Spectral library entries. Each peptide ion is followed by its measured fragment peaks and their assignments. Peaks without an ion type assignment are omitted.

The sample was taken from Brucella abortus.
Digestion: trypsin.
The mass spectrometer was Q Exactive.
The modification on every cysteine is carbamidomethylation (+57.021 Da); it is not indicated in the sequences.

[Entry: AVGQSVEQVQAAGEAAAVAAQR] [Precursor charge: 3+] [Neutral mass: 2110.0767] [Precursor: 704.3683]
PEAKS
171.1137, int 24 <b2>
175.1194, int 21 <y1>
187.0725, int 27 <internal GE>
200.1039, int 18 <internal QA>
228.1340, int 19 <b3>
242.1510, int 5 <internal AAV>
258.1090, int 33 <internal EQ>
303.1779, int 11 <y2>
329.1463, int 15 <internal AAGE>
339.1662, int 6 <b4-NH3>
356.1944, int 15 <b4>
357.1847, int 5 <y3-NH3>
374.2149, int 27 <y3>
445.2520, int 78 <y4>
542.2936, int 12 <b6>
544.3241, int 68 <y5>
615.3587, int 100 <y6>
654.3167, int 5 <b7-NH3>
671.3369, int 5 <b7>
686.3955, int 98 <y7>
757.4336, int 74 <y8>
799.3942, int 33 <b8>
886.4734, int 17 <y9>
898.4568, int 27 <b9>
943.4980, int 84 <y10>
1014.5411, int 38 <y11>
1026.5190, int 15 <b10>
1085.5712, int 31 <y12>
1097.5553, int 14 <b11>
1168.5874, int 10 <b12>
$$$$
Reliability: 99%

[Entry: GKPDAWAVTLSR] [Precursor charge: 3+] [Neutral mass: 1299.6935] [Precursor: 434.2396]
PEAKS
143.1188, int 5 <internal AV-CO>
158.0931, int 5 <y1-NH3>
159.0922, int 26 <immonium W>
169.0976, int 4 <b2-NH3>
171.1148, int 2 <internal AV>
173.1290, int 4 <internal VT-CO>
175.1196, int 18 <y1>
185.0925, int 4 <internal PD-CO>
186.1246, int 12 <b2>
201.1247, int 4 <internal VT>
213.0865, int 14 <internal PD>
215.1399, int 6 <internal TL>
245.1249, int 12 <y2-NH3>
258.1241, int 4 <internal AW>
262.1518, int 19 <y2>
284.1248, int 24 <internal PDA>
355.1688, int 1 <b7-NH3(2+)>
358.2091, int 4 <y3-NH3>
375.2359, int 25 <y3>
441.2450, int 2 <a5>
452.2115, int 4 <b5-NH3>
458.2763, int 4 <y4-H2O>
459.2618, int 2 <y4-NH3>
469.2459, int 5 <b5>
470.2021, int 12 <internal PDAW>
476.2841, int 100 <y4>
541.2410, int 13 <internal PDAWA>
557.3401, int 5 <y5-H2O>
575.3520, int 38 <y5>
628.3734, int 4 <y6-H2O>
638.2960, int 4 <b6-NH3>
646.3909, int 22 <y6>
655.3215, int 9 <b6>
708.3547, int 1 <b7-H2O>
709.3388, int 2 <b7-NH3>
726.3610, int 17 <b7>
832.4706, int 1 <y7>
$$$$
Reliability: 98%

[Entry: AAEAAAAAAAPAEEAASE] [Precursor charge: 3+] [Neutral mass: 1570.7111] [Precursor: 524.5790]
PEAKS
143.0819, int 51 <b2>
148.0609, int 100 <y1>
214.1190, int 33 <internal AAA>
217.0819, int 25 <y2-H2O>
235.0929, int 99 <y2>
240.1340, int 15 <internal AAP>
272.1238, int 43 <b3>
285.1566, int 30 <internal AAAA>
298.1397, int 77 <internal PAE>
311.1731, int 11 <internal AAAP>
325.1517, int 10 <b4-H2O>
330.1288, int 16 <internal AEE>
343.1626, int 28 <b4>
369.1763, int 33 <internal APAE>
396.1888, int 27 <b5-H2O>
401.1666, int 10 <internal AEEA>
414.2001, int 34 <b5>
467.2275, int 10 <b6-H2O>
485.2377, int 55 <b6>
556.2739, int 71 <b7>
569.2552, int 32 <internal PAEEAA>
627.3116, int 57 <b8>
698.3436, int 26 <b9>
769.3872, int 10 <b10>
$$$$
Reliability: 99%

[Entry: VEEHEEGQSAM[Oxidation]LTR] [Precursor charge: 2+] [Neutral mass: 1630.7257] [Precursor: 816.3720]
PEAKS
175.1193, int 10 <y1>
229.1175, int 17 <b2>
389.2489, int 7 <y3>
396.1531, int 7 <internal EEH>
495.2223, int 25 <b4>
605.7929, int 23 <y11-CH4SO(2+)>
624.2623, int 26 <b5>
637.7895, int 33 <y11(2+)>
702.3092, int 12 <y12(2+)>
753.2974, int 12 <b6>
784.3728, int 100 <precursor-CH4SO(2+)>
879.4351, int 35 <y8>
938.3730, int 7 <b8>
944.4780, int 36 <y9-CH4SO>
1008.4769, int 41 <y9>
1073.5171, int 41 <y10-CH4SO>
1137.5143, int 38 <y10>
1210.5790, int 9 <y11-CH4SO>
$$$$
Reliability: 99%

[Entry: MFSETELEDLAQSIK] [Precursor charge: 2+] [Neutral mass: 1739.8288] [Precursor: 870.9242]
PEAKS
120.0815, int 19 <immonium F>
129.1026, int 6 <y1-H2O>
213.0871, int 5 <internal ET-H2O>
217.0826, int 16 <internal SE>
231.0989, int 7 <internal ET>
235.1083, int 12 <internal FS>
251.1216, int 100 <a2>
260.1974, int 4 <y2>
279.1172, int 39 <b2>
300.1186, int 6 <internal SET-H2O>
318.1311, int 5 <internal SET>
347.2302, int 20 <y3>
348.1393, int 14 <b3-H2O>
358.1598, int 4 <internal LED>
366.1490, int 14 <b3>
457.2793, int 5 <y4-H2O>
458.2611, int 7 <y4-NH3>
475.2914, int 25 <y4>
477.1795, int 4 <b4-H2O>
495.1895, int 5 <b4>
546.3226, int 30 <y5>
659.4128, int 29 <y6>
774.4414, int 35 <y7>
903.4806, int 59 <y8>
1016.5632, int 57 <y9>
1127.5876, int 5 <y10-H2O>
1145.6027, int 33 <y10>
1246.6580, int 42 <y11>
1375.6862, int 15 <y12>
1462.7283, int 51 <y13>
$$$$
Reliability: 99%